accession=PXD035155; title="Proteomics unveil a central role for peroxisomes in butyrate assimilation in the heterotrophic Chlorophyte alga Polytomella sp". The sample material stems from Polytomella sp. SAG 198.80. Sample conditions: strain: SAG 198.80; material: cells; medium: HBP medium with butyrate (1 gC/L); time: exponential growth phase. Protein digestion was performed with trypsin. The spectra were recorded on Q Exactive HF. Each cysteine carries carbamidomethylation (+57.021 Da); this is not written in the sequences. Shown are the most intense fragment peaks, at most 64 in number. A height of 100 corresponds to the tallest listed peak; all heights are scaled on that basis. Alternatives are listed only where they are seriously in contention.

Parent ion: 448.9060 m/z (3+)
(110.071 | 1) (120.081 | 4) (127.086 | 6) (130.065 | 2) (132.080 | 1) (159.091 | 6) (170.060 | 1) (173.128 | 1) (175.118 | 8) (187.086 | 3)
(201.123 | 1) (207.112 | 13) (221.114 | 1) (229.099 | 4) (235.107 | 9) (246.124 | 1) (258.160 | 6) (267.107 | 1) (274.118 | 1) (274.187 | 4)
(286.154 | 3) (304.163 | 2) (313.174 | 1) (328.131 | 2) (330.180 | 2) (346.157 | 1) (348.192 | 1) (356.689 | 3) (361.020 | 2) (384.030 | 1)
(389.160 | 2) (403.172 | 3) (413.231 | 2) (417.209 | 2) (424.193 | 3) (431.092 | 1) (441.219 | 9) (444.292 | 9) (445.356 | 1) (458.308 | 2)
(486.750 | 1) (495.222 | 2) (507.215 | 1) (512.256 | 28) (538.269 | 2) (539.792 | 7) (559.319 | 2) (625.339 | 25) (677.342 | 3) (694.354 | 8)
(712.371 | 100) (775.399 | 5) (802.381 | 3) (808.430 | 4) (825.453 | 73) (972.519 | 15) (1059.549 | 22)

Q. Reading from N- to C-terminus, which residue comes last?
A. Arginine, i.e. R.

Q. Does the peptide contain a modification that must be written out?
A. No modification to report.

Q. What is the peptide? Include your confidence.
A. VWSFLSLAHER [99%]

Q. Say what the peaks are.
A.
110.07,imm H
120.08,imm F
159.09,imm W
173.13,int. LS-28
175.12,y(1)
201.12,int. LS
207.11,int. SF-28
221.11,y(3)(2+)
235.11,int. SF
246.12,int. WS-28
258.16,a(2)
267.11,int. HE
274.12,int. WS
286.15,b(2)
304.16,y(2)
313.17,y(5)(2+)
330.18,int. SFL-18
348.19,int. SFL
356.69,y(6)(2+)
413.23,y(7)(2+)
424.19,y(3)-17
441.22,y(3)
512.26,y(4)
625.34,y(5)
694.35,y(6)-18
712.37,y(6)
808.43,y(7)-17
825.45,y(7)
972.52,y(8)
1059.55,y(9)

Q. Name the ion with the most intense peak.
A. The ion at m/z 712.371 is y(6), corresponding to the last 6 residues (SLAHER), charge 1+.

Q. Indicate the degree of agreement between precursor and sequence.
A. Error in ppm: -1.8 (calculated m/z 448.9068).

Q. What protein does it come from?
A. PCI domain-containing protein (PPAR00522_LOCUS6434, A0A7S0UV71, Polytomella parva), residues 218 to 228 (shared; other genes: 1).

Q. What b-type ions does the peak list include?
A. b2.